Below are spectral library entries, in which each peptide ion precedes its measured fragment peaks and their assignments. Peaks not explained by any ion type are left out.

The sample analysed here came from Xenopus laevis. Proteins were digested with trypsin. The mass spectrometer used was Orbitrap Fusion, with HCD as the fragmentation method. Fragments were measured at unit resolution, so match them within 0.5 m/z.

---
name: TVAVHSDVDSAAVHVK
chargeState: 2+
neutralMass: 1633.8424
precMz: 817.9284
masses: [172.96,272.16,383.25,465.11,480.08,508.23,521.04,711.42,717.76,1011.38,1040.41,1127.52,1252.58]
heights: [471,1000,821,263,274,288,285,339,605,224,239,553,288]
annotation: ["a2","b3","y3","y4-NH3","a5","b5","y10^2+","y7","y14^2+","b10","y10","y11","b13"]
Estimated confidence: 99%

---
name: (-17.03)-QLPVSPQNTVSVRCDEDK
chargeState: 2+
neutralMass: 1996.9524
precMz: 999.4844
masses: [129.02,147.14,197.10,244.05,262.04,322.13,391.02,393.13,421.20,422.26,508.15,609.13,688.46,746.17,765.21,789.46,878.44,887.61,951.33,1050.48,1151.38,1152.49,1248.51,1265.50,1393.49,1394.51,1473.64,1490.55,1491.60,1577.60,1607.65,1608.66]
heights: [92,150,134,74,109,234,57,187,227,59,142,73,72,967,102,1000,89,543,237,113,152,87,61,172,67,64,61,602,451,89,62,62]
annotation: ["y1-H2O","y1","a2","y2-H2O","y2","b3","y3","a4","b4","b4 iso1","b5","y5","y12-H2O^2+","y13^2+","y6","y14^2+","y16-H2O^2+","y16^2+","y8","y9","y10","y10 iso1","y11-NH3","y11","y12","y12 iso1","y13-NH3","y13","y13 iso1","y14","b15","b15 iso1"]
Estimated confidence: 99%

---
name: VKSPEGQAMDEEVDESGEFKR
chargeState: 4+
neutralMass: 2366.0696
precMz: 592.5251
masses: [175.15,354.99,426.74,450.15,484.37,586.71,653.90,663.06,720.26,723.37,797.42,821.30,852.44,853.37,967.44,1066.43,1195.49,1196.49,1324.79]
heights: [147,1000,74,63,149,146,162,146,153,112,131,113,142,63,178,56,78,25,29]
annotation: ["y1","b7-H2O^2+","y7^2+","y3","y8^2+","b11^2+","y11-H2O^2+","y11^2+","y12^2+","y6","b8","y14^2+","y7","y7 iso1","y8","y9","y10","y10 iso1","y11"]
Estimated confidence: 99%

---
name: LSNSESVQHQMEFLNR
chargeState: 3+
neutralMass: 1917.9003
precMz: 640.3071
masses: [157.07,173.19,201.12,266.10,385.21,402.09,549.43,678.30,694.82,759.14,803.15,809.30,859.70,903.44,920.42,937.43,938.34,1074.38,1075.34,1202.42,1203.45,1388.68]
heights: [390,436,407,265,210,300,711,505,509,250,640,897,396,1000,198,617,315,827,482,389,331,141]
annotation: ["y1-H2O","a2","b2","b5^2+ or y4-H2O^2+","y3-NH3 or b4-NH3","b4 or y3","y4","y5","y11^2+","y12^2+ or b13^2+","y13^2+","y6","y14^2+","y15^2+","y7-NH3","y7","y7 iso1","y8","y8 iso1","y9","y9 iso1","y11"]
Estimated confidence: 99%

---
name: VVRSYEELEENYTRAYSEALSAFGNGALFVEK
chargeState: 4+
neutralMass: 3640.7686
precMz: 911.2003
masses: [136.10,147.11,171.15,199.06,258.12,276.06,375.18,522.25,635.28,734.37,763.23,764.33,877.39,920.48,934.39,960.83,979.60,1002.02,1045.62,1081.52,1082.48,1110.15,1145.67,1152.64,1202.32,1281.32,1354.85]
heights: [80,81,100,73,72,72,118,136,87,110,163,94,116,182,431,163,218,273,192,303,217,688,1000,148,272,307,80]
annotation: ["imm(Y)","y1","a2","b2","y2-H2O","y2","y3","y4","y5","b6","y7","y7 iso1","y8","b15^2+","y9","b25^3+","b26^3+","b16^2+","b17^2+","y10","y10 iso1","b18^2+","b19^2+","y11","b20^2+","b22^2+","b23^2+"]
Estimated confidence: 99%